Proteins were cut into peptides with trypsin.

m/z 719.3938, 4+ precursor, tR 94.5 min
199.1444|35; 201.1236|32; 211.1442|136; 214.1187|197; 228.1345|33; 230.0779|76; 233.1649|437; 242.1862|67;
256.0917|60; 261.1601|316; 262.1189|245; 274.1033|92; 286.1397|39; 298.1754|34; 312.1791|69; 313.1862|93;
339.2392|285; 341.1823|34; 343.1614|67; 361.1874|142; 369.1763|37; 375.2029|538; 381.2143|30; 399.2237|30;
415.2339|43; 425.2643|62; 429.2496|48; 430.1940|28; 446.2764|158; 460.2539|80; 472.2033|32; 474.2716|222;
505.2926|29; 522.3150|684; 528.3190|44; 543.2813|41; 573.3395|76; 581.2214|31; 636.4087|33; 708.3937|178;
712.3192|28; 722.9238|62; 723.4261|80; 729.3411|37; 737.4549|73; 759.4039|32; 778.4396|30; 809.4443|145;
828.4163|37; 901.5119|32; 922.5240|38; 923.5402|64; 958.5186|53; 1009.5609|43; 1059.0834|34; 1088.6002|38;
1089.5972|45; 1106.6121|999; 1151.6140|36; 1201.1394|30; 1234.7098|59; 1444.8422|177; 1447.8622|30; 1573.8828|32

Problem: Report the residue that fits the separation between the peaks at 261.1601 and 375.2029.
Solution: A residue mass of 114.0429, that of asparagine (N), matches the observed gap of 114.0428.

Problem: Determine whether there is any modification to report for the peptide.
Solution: None to report.

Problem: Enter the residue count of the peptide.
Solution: 25 residues long.

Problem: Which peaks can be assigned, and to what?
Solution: y2 (312.1791) | y3 (425.2643) | y4 (522.3150) | y5 (708.3937) | y6 (809.4443) | y7 (922.5240) | y8 (1009.5609) | y9 (1106.6121) | y10 (1234.7098) | y12 (1444.8422) | y12^2+ (722.9238) | y13 (1573.8828) | y16^2+ (958.5186) | y20^2+ (1151.6140) | y21^2+ (1201.1394) | b2 (261.1601) | b3 (375.2029) | b4 (474.2716) | b5 (573.3395) | b7 (759.4039) | y9-18 (1088.6002) | y9-17 (1089.5972) | y13-18^2+ (778.4396) | b8-18 (828.4163) | a2 (233.1649) | a4 (446.2764) | internal VV (199.1444) | internal SI (201.1236) | internal PL (211.1442) | internal NV (214.1187) | internal NL (228.1345) | internal DN (230.0779) | internal LK (242.1862) | internal GES-18 (256.0917) | internal FN (262.1189) | internal GES (274.1033) | internal VGE (286.1397) | internal PSL (298.1754) | internal NVV (313.1862) | internal PLK (339.2392) | internal IDN (343.1614) | internal FNV (361.1874) | internal PSLT (399.2237) | internal SIDN (430.1940) | internal FNVV (460.2539) | internal DNLE (472.2033) | internal PLKPSL (636.4087) | y12^2+ 13C (723.4261)

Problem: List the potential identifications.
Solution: IFNVVGESIDNLEPLKPSLTWPIHR
Confidence: very strong